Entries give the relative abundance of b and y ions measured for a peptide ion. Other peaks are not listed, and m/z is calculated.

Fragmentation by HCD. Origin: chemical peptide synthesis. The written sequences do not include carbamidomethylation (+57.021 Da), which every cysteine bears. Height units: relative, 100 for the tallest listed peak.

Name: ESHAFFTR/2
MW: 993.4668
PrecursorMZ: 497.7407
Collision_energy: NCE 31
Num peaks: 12
175.119 12 y_1
276.167 7 y_2
354.141 14 b_3
389.703 62 y_6 2+
423.235 20 y_3
425.178 6 b_4
433.219 14 y_7 2+
570.303 68 y_4
572.246 2 b_5
641.341 100 y_5
778.399 10 y_6
865.432 2 y_7

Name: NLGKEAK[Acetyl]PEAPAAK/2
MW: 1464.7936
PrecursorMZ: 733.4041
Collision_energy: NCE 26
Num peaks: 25
147.113 7 y_1
218.150 4 y_2
228.134 17 b_2
285.156 3 b_3
386.240 50 y_4
413.251 7 b_4
457.277 20 y_5
540.788 2 b_10 2+
542.293 16 b_5
591.330 14 y_11 2+
613.330 9 b_6
619.841 82 y_12 2+
624.833 9 b_12 2+
676.383 16 y_13 2+
683.372 100 y_7
783.436 58 b_7
853.478 27 y_8
924.515 33 y_9
1009.531 10 b_9
1053.557 52 y_10
1080.568 30 b_10
1181.652 4 y_11
1238.674 23 y_12
1248.658 6 b_12
1319.695 8 b_13

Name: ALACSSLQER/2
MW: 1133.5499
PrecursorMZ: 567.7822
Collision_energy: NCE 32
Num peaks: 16
175.119 18 y_1
185.128 75 b_2
256.166 20 b_3
304.162 6 y_2
416.196 2 b_4
432.220 13 y_3
440.203 16 y_7 2+
475.722 5 y_8 2+
503.228 1 b_5
545.304 15 y_4
632.336 42 y_5
703.344 1 b_7
719.368 99 y_6
879.399 79 y_7
950.436 100 y_8
1063.520 1 y_9

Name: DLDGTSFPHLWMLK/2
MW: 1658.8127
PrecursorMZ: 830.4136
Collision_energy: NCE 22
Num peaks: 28
147.113 18 y_1
229.118 10 b_2
260.197 12 y_2
344.145 8 b_3
391.237 20 y_3
401.167 6 b_4
502.214 15 b_5
577.317 23 y_4
589.246 9 b_6
630.334 3 y_10 2+
658.845 53 y_11 2+
690.401 6 y_5
716.358 54 y_12 2+
736.315 12 b_7
757.361 2 b_13 2+
772.900 20 y_13 2+
827.460 7 y_6
924.512 100 y_7
970.427 8 b_9
1071.581 26 y_8
1083.510 22 b_10
1158.613 36 y_9
1259.661 6 y_10
1269.590 13 b_11
1316.682 9 y_11
1400.630 9 b_12
1431.709 11 y_12
1513.714 9 b_13

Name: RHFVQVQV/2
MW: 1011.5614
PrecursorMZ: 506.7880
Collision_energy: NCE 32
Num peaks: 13
118.086 8 y_1
246.145 13 y_2
270.656 10 b_4 2+
294.167 12 b_2
334.685 97 b_5 2+
345.213 1 y_3
384.219 16 b_6 2+
441.236 20 b_3
448.248 4 b_7 2+
540.304 54 b_4
668.363 100 b_5
767.431 55 b_6
895.490 11 b_7

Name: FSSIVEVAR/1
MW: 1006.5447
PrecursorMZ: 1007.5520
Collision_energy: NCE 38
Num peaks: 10
175.119 100 y_1
235.108 12 b_2
246.156 8 y_2
322.140 25 b_3
345.224 42 y_3
435.224 17 b_4
474.267 7 y_4
534.292 8 b_5
573.336 7 y_5
860.484 6 y_8

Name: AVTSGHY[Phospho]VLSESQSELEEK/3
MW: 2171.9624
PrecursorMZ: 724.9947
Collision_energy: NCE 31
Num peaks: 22
147.113 22 y_1
171.113 43 b_2
272.160 6 b_3
276.155 30 y_2
405.198 26 y_3
448.189 8 b_8 2+
504.731 8 b_9 2+
518.282 30 y_4
548.247 6 b_10 2+
647.325 25 y_5
734.357 100 y_6
796.303 41 b_7
862.415 29 y_7
895.371 73 b_8
907.896 6 y_15 2+
949.447 89 y_8
1001.936 44 y_17 2+
1008.455 67 b_9
1078.490 40 y_9
1095.487 8 b_10
1165.522 46 y_10
1278.606 8 y_11

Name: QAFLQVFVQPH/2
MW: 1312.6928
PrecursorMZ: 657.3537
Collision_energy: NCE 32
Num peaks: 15
156.077 26 y_1
200.103 23 b_2
253.130 100 y_2
347.171 34 b_3
381.188 12 y_3
460.255 6 b_4
480.257 9 y_4
588.314 3 b_5
627.325 24 y_5
687.382 2 b_6
726.393 19 y_6
834.451 1 b_7
854.452 10 y_7
967.536 9 y_8
1114.604 7 y_9

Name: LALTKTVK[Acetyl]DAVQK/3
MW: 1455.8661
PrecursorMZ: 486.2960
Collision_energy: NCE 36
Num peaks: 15
147.113 36 y_1
185.128 73 b_2
275.171 35 y_2
374.240 18 y_3
445.277 35 y_4
529.814 33 y_9 2+
560.304 29 y_5
580.338 29 y_10 2+
636.880 15 y_11 2+
672.398 19 y_12 2+
730.409 53 y_6
829.478 44 y_7
930.525 100 y_8
1058.620 20 y_9
1159.668 6 y_10

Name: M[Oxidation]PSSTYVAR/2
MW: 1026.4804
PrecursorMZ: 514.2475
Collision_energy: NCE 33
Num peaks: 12
175.119 36 y_1
245.095 39 b_2
246.156 31 y_2
305.171 2 y_5 2+
332.127 7 b_3
345.224 31 y_3
440.730 34 y_8 2+
508.288 40 y_4
609.336 35 y_5
696.367 77 y_6
783.400 100 y_7
880.452 57 y_8

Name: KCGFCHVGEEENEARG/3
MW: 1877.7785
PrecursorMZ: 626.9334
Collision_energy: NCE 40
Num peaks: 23
232.140 3 y_2
289.133 6 b_2
303.178 26 y_3
395.660 16 b_6 2+
432.220 6 y_4
473.705 2 b_8 2+
493.223 4 b_4
538.226 2 b_9 2+
546.263 19 y_5
602.747 1 b_10 2+
613.773 6 y_11 2+
653.253 22 b_5
675.306 18 y_6
693.789 4 y_12 2+
790.312 20 b_6
795.834 5 y_14 2+
804.348 21 y_7
875.849 7 y_15 2+
933.391 12 y_8
990.412 100 y_9
1089.481 30 y_10
1226.540 7 y_11
1386.570 2 y_12